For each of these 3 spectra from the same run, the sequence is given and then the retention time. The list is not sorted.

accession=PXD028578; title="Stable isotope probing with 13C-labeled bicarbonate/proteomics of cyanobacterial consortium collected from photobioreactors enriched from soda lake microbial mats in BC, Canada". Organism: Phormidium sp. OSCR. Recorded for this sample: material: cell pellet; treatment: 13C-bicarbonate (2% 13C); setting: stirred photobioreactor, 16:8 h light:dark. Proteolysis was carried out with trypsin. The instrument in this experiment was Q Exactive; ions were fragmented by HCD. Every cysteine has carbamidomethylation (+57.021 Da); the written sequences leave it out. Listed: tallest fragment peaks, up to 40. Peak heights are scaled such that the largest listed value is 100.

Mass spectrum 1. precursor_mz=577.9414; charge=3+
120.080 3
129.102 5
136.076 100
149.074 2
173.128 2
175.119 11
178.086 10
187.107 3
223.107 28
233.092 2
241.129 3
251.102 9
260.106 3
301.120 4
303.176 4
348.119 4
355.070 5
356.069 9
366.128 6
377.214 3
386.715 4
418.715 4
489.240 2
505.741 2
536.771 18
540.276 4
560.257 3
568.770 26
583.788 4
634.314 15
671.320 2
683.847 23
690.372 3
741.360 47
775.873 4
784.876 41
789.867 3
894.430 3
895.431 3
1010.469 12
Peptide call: YSDITRPGGNMYTTR
Estimated probability: 0.99
Peak labels:
120.080 3 unassigned
129.102 5 unassigned
136.076 100 imm. Y
149.074 2 unassigned
173.128 2 unassigned
175.119 11 y1+
178.086 10 unassigned
187.107 3 unassigned
223.107 28 a2+
233.092 2 b2-H2O+
241.129 3 unassigned
251.102 9 b2+
260.106 3 unassigned
301.120 4 unassigned
303.176 4 unassigned
348.119 4 b3-H2O+
355.070 5 unassigned
356.069 9 unassigned
366.128 6 b3+
377.214 3 y3+
386.715 4 unassigned
418.715 4 unassigned
489.240 2 unassigned
505.741 2 unassigned
536.771 18 unassigned
540.276 4 y4+
560.257 3 unassigned
568.770 26 unassigned
583.788 4 unassigned
634.314 15 unassigned
671.320 2 y5+
683.847 23 y12++
690.372 3 unassigned
741.360 47 y13++
775.873 4 y14-H2O++
784.876 41 y14++
789.867 3 unassigned
894.430 3 unassigned
895.431 3 unassigned
1010.469 12 unassigned
RT (min): 74.5

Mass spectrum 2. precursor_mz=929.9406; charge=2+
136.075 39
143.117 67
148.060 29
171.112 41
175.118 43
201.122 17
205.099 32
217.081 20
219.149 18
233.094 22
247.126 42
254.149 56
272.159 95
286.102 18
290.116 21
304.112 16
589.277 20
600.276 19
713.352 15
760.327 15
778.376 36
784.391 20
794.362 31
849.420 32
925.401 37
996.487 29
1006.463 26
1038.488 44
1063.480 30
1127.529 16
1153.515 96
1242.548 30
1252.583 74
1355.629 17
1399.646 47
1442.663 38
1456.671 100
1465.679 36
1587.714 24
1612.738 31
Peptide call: GITMGFVDLMREDFVE
Estimated probability: 0.99
Peak labels:
136.075 39 unassigned
143.117 67 a2+
148.060 29 y1+
171.112 41 b2+
175.118 43 unassigned
201.122 17 unassigned
205.099 32 internal TM-CO
217.081 20 unassigned
219.149 18 unassigned
233.094 22 internal TM
247.126 42 y2+
254.149 56 b3-H2O+
272.159 95 b3+
286.102 18 unassigned
290.116 21 internal TMG
304.112 16 unassigned
589.277 20 b6-H2O+
600.276 19 unassigned
713.352 15 unassigned
760.327 15 unassigned
778.376 36 unassigned
784.391 20 unassigned
794.362 31 y6+
849.420 32 unassigned
925.401 37 y7+
996.487 29 unassigned
1006.463 26 unassigned
1038.488 44 y8+
1063.480 30 unassigned
1127.529 16 unassigned
1153.515 96 y9+
1242.548 30 unassigned
1252.583 74 y10+
1355.629 17 unassigned
1399.646 47 y11+
1442.663 38 unassigned
1456.671 100 y12+
1465.679 36 b13+
1587.714 24 y13+
1612.738 31 b14+
RT (min): 224.6

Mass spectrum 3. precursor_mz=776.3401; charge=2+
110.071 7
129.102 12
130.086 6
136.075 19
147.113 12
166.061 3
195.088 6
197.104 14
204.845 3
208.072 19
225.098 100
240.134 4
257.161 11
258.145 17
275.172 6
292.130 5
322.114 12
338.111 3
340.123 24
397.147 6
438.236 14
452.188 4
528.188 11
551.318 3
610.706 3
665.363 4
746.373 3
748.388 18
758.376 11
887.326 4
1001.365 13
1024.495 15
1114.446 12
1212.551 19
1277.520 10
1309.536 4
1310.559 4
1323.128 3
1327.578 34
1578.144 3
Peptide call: SHDGMTEENLYQK
Estimated probability: 0.99
Peak labels:
110.071 7 imm. H
129.102 12 y1-H2O+
130.086 6 y1-NH3+
136.075 19 imm. Y
147.113 12 y1+
166.061 3 unassigned
195.088 6 unassigned
197.104 14 a2+
204.845 3 unassigned
208.072 19 unassigned
225.098 100 b2+
240.134 4 unassigned
257.161 11 y2-H2O+
258.145 17 y2-NH3+
275.172 6 y2+
292.130 5 internal YQ
322.114 12 b3-H2O+
338.111 3 unassigned
340.123 24 b3+
397.147 6 b4+
438.236 14 y3+
452.188 4 unassigned
528.188 11 b5+
551.318 3 y4+
610.706 3 unassigned
665.363 4 y5+
746.373 3 unassigned
748.388 18 unassigned
758.376 11 unassigned
887.326 4 b8+
1001.365 13 b9+
1024.495 15 y8+
1114.446 12 b10+
1212.551 19 y10+
1277.520 10 b11+
1309.536 4 unassigned
1310.559 4 y11-NH3+
1323.128 3 unassigned
1327.578 34 y11+
1578.144 3 unassigned
RT (min): 60.0